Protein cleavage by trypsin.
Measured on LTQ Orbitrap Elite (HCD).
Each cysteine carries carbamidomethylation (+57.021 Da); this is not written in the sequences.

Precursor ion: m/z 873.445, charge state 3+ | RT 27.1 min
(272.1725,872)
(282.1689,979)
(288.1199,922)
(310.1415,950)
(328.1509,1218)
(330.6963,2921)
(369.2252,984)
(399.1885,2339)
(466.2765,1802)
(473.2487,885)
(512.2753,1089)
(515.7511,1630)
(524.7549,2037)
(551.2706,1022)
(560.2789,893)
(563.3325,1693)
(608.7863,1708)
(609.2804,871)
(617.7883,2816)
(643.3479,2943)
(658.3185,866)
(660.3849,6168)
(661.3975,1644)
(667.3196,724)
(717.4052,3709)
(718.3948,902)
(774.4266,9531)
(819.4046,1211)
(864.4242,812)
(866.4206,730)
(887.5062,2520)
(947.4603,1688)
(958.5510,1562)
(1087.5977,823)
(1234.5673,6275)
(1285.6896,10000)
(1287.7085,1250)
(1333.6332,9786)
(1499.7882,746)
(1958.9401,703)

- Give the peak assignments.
  272.1725 = y2; 282.1689 = y5(2+); 288.1199 = int TAD; 310.1415 = int PTE-H2O; 328.1509 = int PTE; 330.6963 = y6(2+); 369.2252 = y3; 399.1885 = int PTEA; 466.2765 = y4; 473.2487 = b5; 512.2753 = int PTEAL; 515.7511 = b11-H2O(2+); 524.7549 = b11(2+); 551.2706 = b12-H2O(2+); 560.2789 = b6; 563.3325 = y5; 608.7863 = b13-H2O(2+); 609.2804 = b13-NH3(2+); 617.7883 = b13(2+); 643.3479 = y13(2+); 658.3185 = b14-H2O(2+); 660.3849 = y6; 667.3196 = b14(2+); 717.4052 = y7; 774.4266 = y8; 819.4046 = b9; 866.4206 = b18(2+); 887.5062 = y9; 947.4603 = b10; 958.5510 = y10; 1087.5977 = y11; 1234.5673 = b13; 1285.6896 = y13; 1333.6332 = b14; 1499.7882 = y15; 1958.9401 = b21

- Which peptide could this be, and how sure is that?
  RSAGTSTGTQTADVPTEALGGPPPPPR
Posterior probability: 0.99
Close rivals: -

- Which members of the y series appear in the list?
  y2, y3, y4, y5, y6, y7, y8, y9, y10, y11, y13 and y15.

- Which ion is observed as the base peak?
  m/z 1285.6896 = y13; the last 13 residues (PTEALGGPPPPPR), charge 1+.

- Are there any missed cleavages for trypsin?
  1, namely after R1.

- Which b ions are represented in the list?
  b5, b6, b9, b10, b11, b13, b14, b18 and b21.